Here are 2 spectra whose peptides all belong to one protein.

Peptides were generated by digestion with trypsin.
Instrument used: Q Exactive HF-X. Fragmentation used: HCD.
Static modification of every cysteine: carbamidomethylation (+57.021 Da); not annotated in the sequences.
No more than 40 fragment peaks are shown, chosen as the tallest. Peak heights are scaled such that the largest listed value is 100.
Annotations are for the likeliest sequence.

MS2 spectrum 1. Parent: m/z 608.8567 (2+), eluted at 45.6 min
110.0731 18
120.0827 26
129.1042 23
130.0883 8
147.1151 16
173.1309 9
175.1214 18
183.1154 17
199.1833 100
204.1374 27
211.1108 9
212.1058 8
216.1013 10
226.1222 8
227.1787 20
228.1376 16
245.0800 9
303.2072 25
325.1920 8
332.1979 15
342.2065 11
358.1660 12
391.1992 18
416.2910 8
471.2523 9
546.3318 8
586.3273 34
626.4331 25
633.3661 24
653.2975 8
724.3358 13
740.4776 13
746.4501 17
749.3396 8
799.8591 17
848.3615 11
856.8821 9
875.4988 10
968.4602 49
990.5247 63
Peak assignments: 147.1151 (y1) | 332.1979 (y3) | 546.3318 (y5) | 633.3661 (y6) | 746.4501 (y7) | 875.4988 (y8) | 990.5247 (y9) | 227.1787 (b2) | 342.2065 (b3) | 471.2523 (b4) | 129.1042 (y1-18) | 130.0883 (y1-17) | 199.1833 (a2) | 358.1660 (internal-IDE)
Potential peptides:
1. LIDELSTINAK (prob. 0.90)

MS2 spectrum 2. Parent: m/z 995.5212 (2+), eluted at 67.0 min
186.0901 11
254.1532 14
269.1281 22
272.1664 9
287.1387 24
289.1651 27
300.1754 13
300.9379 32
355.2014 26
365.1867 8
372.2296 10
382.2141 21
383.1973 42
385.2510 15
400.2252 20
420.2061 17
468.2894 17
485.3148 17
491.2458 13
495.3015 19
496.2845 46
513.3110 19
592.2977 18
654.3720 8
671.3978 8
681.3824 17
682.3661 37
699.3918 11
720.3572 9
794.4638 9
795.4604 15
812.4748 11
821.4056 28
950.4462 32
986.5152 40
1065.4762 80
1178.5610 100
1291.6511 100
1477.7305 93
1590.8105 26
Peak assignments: 289.1651 (y3) | 420.2061 (y4) | 491.2458 (y5) | 592.2977 (y6) | 720.3572 (y7) | 821.4056 (y8) | 950.4462 (y9) | 1065.4762 (y10) | 1178.5610 (y11) | 1291.6511 (y12) | 1477.7305 (y13) | 1590.8105 (y14) | 186.0901 (b2) | 287.1387 (b3) | 400.2252 (b4) | 513.3110 (b5) | 699.3918 (b6) | 812.4748 (b7) | 269.1281 (b3-18) | 382.2141 (b4-18) | 383.1973 (b4-17) | 495.3015 (b5-18) | 496.2845 (b5-17) | 681.3824 (b6-18) | 682.3661 (b6-17) | 794.4638 (b7-18) | 795.4604 (b7-17) | 372.2296 (a4) | 485.3148 (a5) | 671.3978 (a6) | 986.5152 (precursor-18^2) | 254.1532 (internal-GTL-18) | 272.1664 (internal-GTL) | 300.1754 (internal-LW) | 385.2510 (internal-GTLL)
Potential peptides:
1. QGTLLWLLDETQTAMGGR (prob. 0.99)

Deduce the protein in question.
DNA mismatch repair protein MutS (mutS, A0A1D2LYB1, Brochothrix thermosphacta).

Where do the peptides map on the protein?
LIDELSTINAK (161-171), QGTLLWLLDETQTAMGGR (275-292).

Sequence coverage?
Together they cover 29 out of 882 residues (3%).